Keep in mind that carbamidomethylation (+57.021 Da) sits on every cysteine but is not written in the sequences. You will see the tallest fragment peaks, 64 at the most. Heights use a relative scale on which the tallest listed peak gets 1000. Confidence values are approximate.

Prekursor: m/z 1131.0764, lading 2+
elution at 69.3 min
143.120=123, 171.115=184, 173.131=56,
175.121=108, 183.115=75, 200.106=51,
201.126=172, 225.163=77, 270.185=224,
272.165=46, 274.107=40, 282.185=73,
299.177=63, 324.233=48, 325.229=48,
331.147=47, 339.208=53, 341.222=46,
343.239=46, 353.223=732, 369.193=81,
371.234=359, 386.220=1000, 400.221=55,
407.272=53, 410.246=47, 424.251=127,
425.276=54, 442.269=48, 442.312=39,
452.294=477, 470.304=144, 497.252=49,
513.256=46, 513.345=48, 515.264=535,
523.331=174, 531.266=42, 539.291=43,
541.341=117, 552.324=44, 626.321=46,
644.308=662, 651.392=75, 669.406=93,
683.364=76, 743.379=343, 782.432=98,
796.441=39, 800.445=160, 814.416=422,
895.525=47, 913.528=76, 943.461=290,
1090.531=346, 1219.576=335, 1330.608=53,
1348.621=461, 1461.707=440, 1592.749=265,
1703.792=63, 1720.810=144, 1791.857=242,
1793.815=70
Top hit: GIVTVAQMLEEFEAVEEPNR
Certainty: 0.99
Mods: none | Molecular formula: C98H157N25O34S | Error: +14.9 ppm | Observed mass: 2260.138 Da
Peak labels: a2 = 143.120; b2 = 171.115; VT-CO internal = 173.131; y1 = 175.121; VT-H2O internal = 183.115; AQ internal = 200.106; VT internal = 201.126; b3 = 270.185; TVA internal = 272.165; VAQ internal = 299.177; AQM internal = 331.147; a4 = 343.239; b4-H2O = 353.223; y3-NH3 = 369.193; b4 = 371.234; y3 = 386.220; a5 = 442.312; b5-H2O = 452.294; b5 = 470.304; y4-H2O = 497.252; a6 = 513.345; y4 = 515.264; b6-H2O = 523.331; b6 = 541.341; y5 = 644.308; b7-H2O = 651.392; b7 = 669.406; y6 = 743.379; b8-H2O = 782.432; b8 = 800.445; y7 = 814.416; b9-H2O = 895.525; b9 = 913.528; y8 = 943.461; y9 = 1090.531; y10 = 1219.576; y11-H2O = 1330.608; y11 = 1348.621; y12 = 1461.707; y13 = 1592.749; y14-NH3 = 1703.792; y14 = 1720.810; y15 = 1791.857

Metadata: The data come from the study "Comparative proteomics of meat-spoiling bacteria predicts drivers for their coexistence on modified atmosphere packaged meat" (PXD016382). The sample: material: bacterial cells; medium: meat simulation medium; time: exponential growth phase. Proteolytic enzyme: trypsin. Fragment spectra were generated by HCD and measured on Q Exactive HF-X.